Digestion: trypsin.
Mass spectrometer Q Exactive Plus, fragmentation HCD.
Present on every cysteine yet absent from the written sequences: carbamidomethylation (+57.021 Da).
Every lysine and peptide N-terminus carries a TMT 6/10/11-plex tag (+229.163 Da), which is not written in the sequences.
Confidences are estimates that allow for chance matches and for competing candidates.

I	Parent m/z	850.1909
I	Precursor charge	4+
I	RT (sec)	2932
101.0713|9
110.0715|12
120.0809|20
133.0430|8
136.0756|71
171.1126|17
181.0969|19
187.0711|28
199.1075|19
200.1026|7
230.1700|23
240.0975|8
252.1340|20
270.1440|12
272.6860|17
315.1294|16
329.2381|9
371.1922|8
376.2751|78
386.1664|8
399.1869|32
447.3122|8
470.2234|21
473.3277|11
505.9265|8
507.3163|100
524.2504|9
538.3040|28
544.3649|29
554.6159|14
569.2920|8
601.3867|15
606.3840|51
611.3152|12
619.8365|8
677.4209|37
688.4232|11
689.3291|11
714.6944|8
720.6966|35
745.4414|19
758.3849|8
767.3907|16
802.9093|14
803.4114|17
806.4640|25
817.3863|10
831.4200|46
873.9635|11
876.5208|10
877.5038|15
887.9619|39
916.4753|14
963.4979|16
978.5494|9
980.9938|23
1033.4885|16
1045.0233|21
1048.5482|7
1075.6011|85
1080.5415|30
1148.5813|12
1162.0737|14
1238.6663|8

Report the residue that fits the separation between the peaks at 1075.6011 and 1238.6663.
Observed difference: 163.0652. Matching residue: tyrosine (Y). Residue mass: 163.0633.

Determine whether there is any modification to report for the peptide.
Yes, namely oxidation on M13.

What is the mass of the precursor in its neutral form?
The calculation (m/z − 1.00728) × 4 returns 3396.734 Da.

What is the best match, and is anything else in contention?
VFVGMLHGGTGTM[+15.9949]AGLGEQAYPTAEAVMK (0.90); or VFVGM[+15.9949]LHGGTGTMAGLGEQAYPTAEAVMK (0.10)
The site of the modification is ambiguous.

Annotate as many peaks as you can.
y(1) (376.2751), y(2) (507.3163), y(3) (606.3840), y(4) (677.4209), y(5) (806.4640), y(6) (877.5038), y(7) (978.5494), y(8) (1075.6011), y(8)^2 (538.3040), y(9) (1238.6663), y(9)^2 (619.8365), b(1) (329.2381), b(6) (876.5208), b(13)^2 (767.3907), b(14)^2 (802.9093), b(15)^2 (831.4200), b(16)^2 (887.9619), b(17)^2 (916.4753), b(18)^2 (980.9938), b(19)^2 (1045.0233), b(20)^2 (1080.5415), b(21)^2 (1162.0737), y(13)-H2O^2 (803.4114), b(13)-H2O^2 (758.3849), internal GL (171.1126), internal PT-H2O (181.0969), internal GE (187.0711), internal PT (199.1075), internal QA (200.1026), internal PTA-H2O (252.1340), internal PTA (270.1440), internal GEQ (315.1294), internal AEAV (371.1922), internal GEQA (386.1664), internal PTAE (399.1869), internal PTAEA (470.2234), internal PTAEAV (569.2920), Imm-Q (101.0713), Imm-H (110.0715), Imm-F (120.0809), Imm-Y (136.0756), tag ion (230.1700)